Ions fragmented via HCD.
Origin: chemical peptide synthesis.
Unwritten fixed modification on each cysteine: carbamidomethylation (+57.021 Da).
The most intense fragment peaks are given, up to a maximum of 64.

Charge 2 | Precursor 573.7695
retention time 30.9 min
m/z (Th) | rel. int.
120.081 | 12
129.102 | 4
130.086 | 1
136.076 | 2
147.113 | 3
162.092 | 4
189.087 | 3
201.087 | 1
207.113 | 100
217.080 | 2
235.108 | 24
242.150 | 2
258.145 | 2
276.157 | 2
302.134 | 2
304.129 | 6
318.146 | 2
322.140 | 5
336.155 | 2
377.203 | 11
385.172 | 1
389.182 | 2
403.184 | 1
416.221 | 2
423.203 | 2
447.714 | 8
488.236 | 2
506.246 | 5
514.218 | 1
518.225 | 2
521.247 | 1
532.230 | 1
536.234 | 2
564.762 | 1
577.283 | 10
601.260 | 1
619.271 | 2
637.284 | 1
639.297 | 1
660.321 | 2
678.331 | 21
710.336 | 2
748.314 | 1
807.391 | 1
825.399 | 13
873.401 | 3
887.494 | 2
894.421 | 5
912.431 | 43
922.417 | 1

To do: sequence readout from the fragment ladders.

The precursor's neutral mass is 1145.524 Da, given m/z 573.7695 and charge 2+.

y series read C-terminus first; origin at water plus a proton (19.018):
y1 147.113: +128.095 = K
y2 276.157: +129.044 = E
y3 377.203: +101.046 = T
y4 506.246: +129.043 = E
y5 577.283: +71.037 = A
y6 678.331: +101.048 = T
y7 825.399: +147.068 = F
y8 912.431: +87.032 = S
Interval from the last y ion to the full peptide (MH+): 234.10 = a mass that would fit A + Y, or F + S, or H + P

b ladder, read from the N-terminal end, beginning with a proton (1.007):
b2 235.108: +234.101 = a mass that would fit A + Y, or F + S, or H + P
b3 322.140: +87.032 = S

Partial sequence: [234.101 Da]SFTAETEK.

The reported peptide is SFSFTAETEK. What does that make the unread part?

- SF: calculated 234.100, observed 234.101
Its calculated mass is 1145.524 Da, and the precursor gives 1145.524.

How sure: 99%
What each peak is:
147.113,y(1)
276.157,y(2)
377.203,y(3)
506.246,y(4)
577.283,y(5)
678.331,y(6)
825.399,y(7)
912.431,y(8)
235.108,b(2)
322.140,b(3)
129.102,y(1)-H2O
130.086,y(1)-NH3
258.145,y(2)-H2O
488.236,y(4)-H2O
660.321,y(6)-H2O
807.391,y(7)-H2O
894.421,y(8)-H2O
447.714,y(8)-H2O++
521.247,y(9)-H2O++
304.129,b(3)-H2O
207.113,a(2)
564.762,parent-H2O++
201.087,internal-AE
302.134,internal-TAE
318.146,internal-SFT-H2O
336.155,internal-SFT
403.184,internal-TAET
120.081,Imm-F